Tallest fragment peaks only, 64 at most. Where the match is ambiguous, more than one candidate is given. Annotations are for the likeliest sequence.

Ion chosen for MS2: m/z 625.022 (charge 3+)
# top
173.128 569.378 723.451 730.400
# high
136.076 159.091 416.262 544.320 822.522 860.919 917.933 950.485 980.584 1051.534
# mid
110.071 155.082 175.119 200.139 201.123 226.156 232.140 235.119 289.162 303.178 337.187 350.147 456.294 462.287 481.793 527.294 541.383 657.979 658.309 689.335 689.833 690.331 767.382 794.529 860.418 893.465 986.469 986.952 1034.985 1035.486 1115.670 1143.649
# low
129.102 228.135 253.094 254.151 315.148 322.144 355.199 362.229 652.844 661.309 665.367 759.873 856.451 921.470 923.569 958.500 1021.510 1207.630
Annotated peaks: 175.119 y1 +R, 232.140 y2 +G, 303.178 y3 +A, 416.262 y4 +I, 544.320 y5 +Q, 730.400 y6 +W, 893.465 y7 +Y, 950.485 y8 +G, 1051.534 y9 +T, 1207.630 y11 +GV, 652.844 y12(2+) +P, 456.294 b4, 569.378 b5 +L, 723.451 b7 +PG, 362.229 b7(2+), 822.522 b8 +V, 923.569 b9 +T, 462.287 b9(2+), 980.584 b10 +G, 1143.649 b11 +Y, 665.367 b12(2+) +W, 527.294 y5-NH3, 481.793 b10-H2O(2+), 541.383 a5, 794.529 a8, 155.082 int PG, 173.128 int LS-CO, 201.123 int LS, 254.151 int PGV, 350.147 int YW, 355.199 int PGVT, 136.076 imm(Y), 159.091 imm(W)
Peptide candidates:
- RLSVLPGVTGYWQIAGR, almost certain, 99%
Modifications: none | Matched intensity: 70% | Backbone bonds with an ion: 13 of 16

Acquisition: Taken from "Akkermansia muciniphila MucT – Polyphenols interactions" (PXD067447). The material is from Akkermansia muciniphila ATCC BAA-835. Recorded for this sample: strain: MucT (ATCC BAA-835); material: cells; medium: basal medium; treatment: vehicle control; time: 12 h. Digest: trypsin. Acquisition: HCD on Orbitrap Exploris 480.